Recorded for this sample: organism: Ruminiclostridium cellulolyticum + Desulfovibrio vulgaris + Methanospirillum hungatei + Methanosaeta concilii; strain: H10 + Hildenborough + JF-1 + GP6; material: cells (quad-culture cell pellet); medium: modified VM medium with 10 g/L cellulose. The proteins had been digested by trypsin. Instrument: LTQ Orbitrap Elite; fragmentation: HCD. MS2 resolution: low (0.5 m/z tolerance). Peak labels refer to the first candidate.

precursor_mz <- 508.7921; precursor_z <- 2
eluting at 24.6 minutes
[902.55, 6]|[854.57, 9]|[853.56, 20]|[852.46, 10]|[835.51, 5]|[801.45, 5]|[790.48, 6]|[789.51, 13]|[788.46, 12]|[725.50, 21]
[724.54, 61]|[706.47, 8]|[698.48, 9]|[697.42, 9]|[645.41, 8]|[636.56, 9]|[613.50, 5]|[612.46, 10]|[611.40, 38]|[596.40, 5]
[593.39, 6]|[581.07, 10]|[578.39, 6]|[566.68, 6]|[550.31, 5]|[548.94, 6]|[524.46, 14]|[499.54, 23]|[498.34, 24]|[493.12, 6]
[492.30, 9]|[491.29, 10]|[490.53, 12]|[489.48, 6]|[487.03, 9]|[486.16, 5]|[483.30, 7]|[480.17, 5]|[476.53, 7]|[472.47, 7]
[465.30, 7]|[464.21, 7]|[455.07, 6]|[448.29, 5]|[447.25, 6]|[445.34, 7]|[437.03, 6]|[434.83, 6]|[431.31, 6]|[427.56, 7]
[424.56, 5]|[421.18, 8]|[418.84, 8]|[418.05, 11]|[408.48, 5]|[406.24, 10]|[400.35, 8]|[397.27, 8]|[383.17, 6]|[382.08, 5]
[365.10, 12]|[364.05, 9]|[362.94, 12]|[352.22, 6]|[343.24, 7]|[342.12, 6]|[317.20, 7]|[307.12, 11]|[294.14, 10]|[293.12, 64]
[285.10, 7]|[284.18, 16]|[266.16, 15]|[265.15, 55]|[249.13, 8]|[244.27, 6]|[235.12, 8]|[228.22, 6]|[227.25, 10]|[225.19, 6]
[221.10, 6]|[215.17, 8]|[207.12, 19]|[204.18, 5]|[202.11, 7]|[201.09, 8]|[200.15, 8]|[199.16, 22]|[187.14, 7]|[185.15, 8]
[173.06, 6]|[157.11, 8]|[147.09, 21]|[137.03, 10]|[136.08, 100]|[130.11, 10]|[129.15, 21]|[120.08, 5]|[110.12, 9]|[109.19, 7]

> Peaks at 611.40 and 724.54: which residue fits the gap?
Measured gap 113.14 versus residue mass 113.08: a match to leucine or isoleucine (L/I).

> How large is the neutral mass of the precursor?
1015.570 Da. Working: subtract the proton mass 1.00728 from the m/z, then multiply by 2.

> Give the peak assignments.
147.09: y1 +K | 284.18: y2 +H | 397.27: y3 +L | 498.34: y4 +T | 611.40: y5 +I | 724.54: y6 +I | 362.94: y6^2+ | 853.56: y7 +E | 293.12: b2 +YE | 406.24: b3 +I | 129.15: y1-H2O | 593.39: y5-H2O | 706.47: y6-H2O | 835.51: y7-H2O | 852.46: b7-H2O | 265.15: a2 | 110.12: imm. H | 612.46: y5 isotope | 725.50: y6 isotope | 854.57: y7 isotope

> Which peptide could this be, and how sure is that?
YEIITLHK (99%)

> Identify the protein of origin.
Acetylornithine aminotransferase (argD, B8I8A6, Ruminiclostridium cellulolyticum), residues 130 to 137.

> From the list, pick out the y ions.
y1, y2, y3, y4, y5, y6 and y7.